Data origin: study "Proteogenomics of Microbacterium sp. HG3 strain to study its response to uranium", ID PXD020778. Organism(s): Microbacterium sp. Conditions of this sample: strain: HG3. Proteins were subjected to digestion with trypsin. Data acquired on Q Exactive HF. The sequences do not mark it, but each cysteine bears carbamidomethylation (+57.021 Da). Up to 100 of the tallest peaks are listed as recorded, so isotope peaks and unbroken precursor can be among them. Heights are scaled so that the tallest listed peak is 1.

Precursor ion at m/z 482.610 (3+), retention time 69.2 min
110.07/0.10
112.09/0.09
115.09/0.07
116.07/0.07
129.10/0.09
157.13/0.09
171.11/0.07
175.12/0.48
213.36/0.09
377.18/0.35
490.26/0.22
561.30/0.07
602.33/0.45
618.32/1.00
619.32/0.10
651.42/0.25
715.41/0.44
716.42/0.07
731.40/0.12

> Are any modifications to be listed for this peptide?
Yes. Reportable: oxidation on M2.

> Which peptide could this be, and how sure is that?
1. KM[+15.9949]IAAALLGALSDR	99%

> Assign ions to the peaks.
175.12 -> y1+ | 377.18 -> y3+ | 490.26 -> y4+ | 561.30 -> y5+ | 618.32 -> y6+ | 731.40 -> y7+ | 602.33 -> b6+ | 715.41 -> b7+ | 651.42 -> b7-CH4SO+ | 171.11 -> int(LG) | 112.09 -> imm(R-NH3) | 619.32 -> y6+ M+1 | 716.42 -> b7+ M+1